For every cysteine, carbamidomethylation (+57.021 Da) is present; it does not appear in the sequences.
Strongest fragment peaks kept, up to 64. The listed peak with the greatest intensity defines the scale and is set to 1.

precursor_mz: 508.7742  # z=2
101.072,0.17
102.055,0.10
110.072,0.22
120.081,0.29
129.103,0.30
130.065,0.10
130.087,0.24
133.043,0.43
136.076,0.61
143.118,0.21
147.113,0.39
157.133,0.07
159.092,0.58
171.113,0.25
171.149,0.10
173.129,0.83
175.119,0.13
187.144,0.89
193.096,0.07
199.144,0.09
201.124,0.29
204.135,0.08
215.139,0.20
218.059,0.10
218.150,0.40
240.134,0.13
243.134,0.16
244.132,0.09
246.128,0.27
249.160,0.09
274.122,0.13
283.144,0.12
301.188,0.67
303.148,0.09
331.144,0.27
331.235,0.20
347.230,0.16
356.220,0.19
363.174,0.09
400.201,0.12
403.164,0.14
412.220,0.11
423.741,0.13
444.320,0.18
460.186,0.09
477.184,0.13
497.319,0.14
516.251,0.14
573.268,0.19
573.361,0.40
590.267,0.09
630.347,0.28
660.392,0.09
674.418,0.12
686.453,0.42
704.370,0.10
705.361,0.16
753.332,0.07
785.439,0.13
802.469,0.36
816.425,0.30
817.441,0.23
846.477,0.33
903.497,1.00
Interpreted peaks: 147.113: y1 +K, 204.135: y2 +G, 301.188: y3 +P, 630.347: y6 +SLE, 816.425: y7 +W, 201.124: b2 +SL, 129.103: y1-H2O, 130.087: y1-NH3, 412.220: y4-H2O, 400.201: y7-NH3²⁺, 173.129: a2, 102.055: E immonium, 159.092: W immonium
Peptide matches:
- SLWSLEPGK - 98%
Molecular formula: C47H73N11O14
Matched intensity: 28%
Neutral mass: 1015.534 Da
Termini: one end was not made by the enzyme
Stretches of unproven order: S1-L2, S4-E6

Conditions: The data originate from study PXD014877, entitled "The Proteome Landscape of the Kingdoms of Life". Experimental condition: organism: Gallus gallus; fraction: high-pH fraction 7. Protein digestion was performed with trypsin. Recorded with HCD fragmentation (instrument: Q Exactive).